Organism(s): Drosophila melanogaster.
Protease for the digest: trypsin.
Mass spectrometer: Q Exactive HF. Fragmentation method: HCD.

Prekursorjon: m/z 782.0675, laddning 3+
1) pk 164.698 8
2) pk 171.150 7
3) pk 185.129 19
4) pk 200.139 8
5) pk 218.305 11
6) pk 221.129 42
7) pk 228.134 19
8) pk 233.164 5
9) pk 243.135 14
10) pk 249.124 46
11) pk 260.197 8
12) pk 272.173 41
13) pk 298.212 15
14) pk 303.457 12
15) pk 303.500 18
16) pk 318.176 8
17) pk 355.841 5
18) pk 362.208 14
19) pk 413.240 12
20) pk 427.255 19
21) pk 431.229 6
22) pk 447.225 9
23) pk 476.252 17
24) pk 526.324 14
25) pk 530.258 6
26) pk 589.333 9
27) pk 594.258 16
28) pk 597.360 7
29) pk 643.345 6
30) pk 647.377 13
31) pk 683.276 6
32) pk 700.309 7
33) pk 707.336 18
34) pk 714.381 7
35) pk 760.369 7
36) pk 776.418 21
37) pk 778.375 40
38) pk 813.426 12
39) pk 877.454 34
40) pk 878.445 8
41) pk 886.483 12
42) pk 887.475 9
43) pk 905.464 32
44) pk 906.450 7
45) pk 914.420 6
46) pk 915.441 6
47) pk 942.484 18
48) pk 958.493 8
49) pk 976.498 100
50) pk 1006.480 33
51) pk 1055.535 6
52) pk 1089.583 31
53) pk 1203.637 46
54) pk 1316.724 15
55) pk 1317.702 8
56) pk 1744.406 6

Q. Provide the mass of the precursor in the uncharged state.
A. M = (m/z − 1.00728) × 3 = 2343.181 Da.

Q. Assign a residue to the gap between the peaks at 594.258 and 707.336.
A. Here the gap is 113.078, a match for leucine or isoleucine (L/I) with its residue mass of 113.084.

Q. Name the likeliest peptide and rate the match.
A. ALLEVAQSGQNNLEVAIM[+15.9949]ENGK
Probability: 99%
Alternative assignments: n/a

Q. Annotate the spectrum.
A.
318.176	y3 +NGK
447.225	y4 +E
594.258	y5 +M[+15.9949]
707.336	y6 +I
778.375	y7 +A
877.454	y8 +V
1006.480	y9 +E
185.129	b2 +AL
298.212	b3 +L
427.255	b4 +E
526.324	b5 +V
597.360	b6 +A
530.258	y5-CH4SO
643.345	y6-CH4SO
714.381	y7-CH4SO
760.369	y7-H2O
942.484	y9-CH4SO
413.240	internal-LEVA
431.229	internal-VAIM[+15.9949]

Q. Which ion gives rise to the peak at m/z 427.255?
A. The peak at m/z 427.255 belongs to b4, i.e. the first 4 residues (ALLE), charge 1+.

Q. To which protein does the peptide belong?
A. Proteasome subunit alpha type-7-1 (Prosalpha4, P22769), residues 196 to 217.

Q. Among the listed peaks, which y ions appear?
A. y3, y4, y5, y6, y7, y8 and y9.